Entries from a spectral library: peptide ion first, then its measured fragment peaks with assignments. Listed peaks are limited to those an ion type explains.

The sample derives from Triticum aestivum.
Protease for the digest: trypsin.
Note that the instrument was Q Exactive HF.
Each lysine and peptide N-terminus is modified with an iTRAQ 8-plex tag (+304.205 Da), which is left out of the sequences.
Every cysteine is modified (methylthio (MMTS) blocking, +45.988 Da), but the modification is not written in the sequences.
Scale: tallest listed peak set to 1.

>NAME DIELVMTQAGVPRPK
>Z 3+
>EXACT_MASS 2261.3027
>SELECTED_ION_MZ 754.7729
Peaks
ion 101.071: 0.085 (imm Q)
ion 104.053: 0.167 (imm M)
ion 215.139: 0.083 (int(IE-CO))
ion 243.134: 0.216 (int(IE))
ion 305.208: 0.124 (cleaved tag)
ion 401.265: 0.073 (y4^2+)
ion 420.235: 1.000 (b1)
ion 451.315: 0.169 (y1)
ion 533.319: 0.238 (b2)
ion 548.367: 0.267 (y2)
ion 629.378: 0.099 (y9^2+)
ion 634.363: 0.084 (a3)
ion 662.362: 0.626 (b3)
ion 694.899: 0.117 (y10^2+)
ion 749.101: 0.096 (prec-NH3^3+)
ion 775.445: 0.533 (b4)
ion 784.491: 0.169 (y4-NH3)
ion 801.522: 0.461 (y4)
ion 874.512: 0.517 (b5)
ion 957.608: 0.322 (y6)
ion 1005.560: 0.112 (b6)
ion 1028.650: 0.356 (y7)
ion 1139.686: 0.086 (y8-NH3)
ion 1156.706: 0.187 (y8)
ion 1257.751: 0.315 (y9)
ion 1388.793: 0.365 (y10)
Certainty: 99%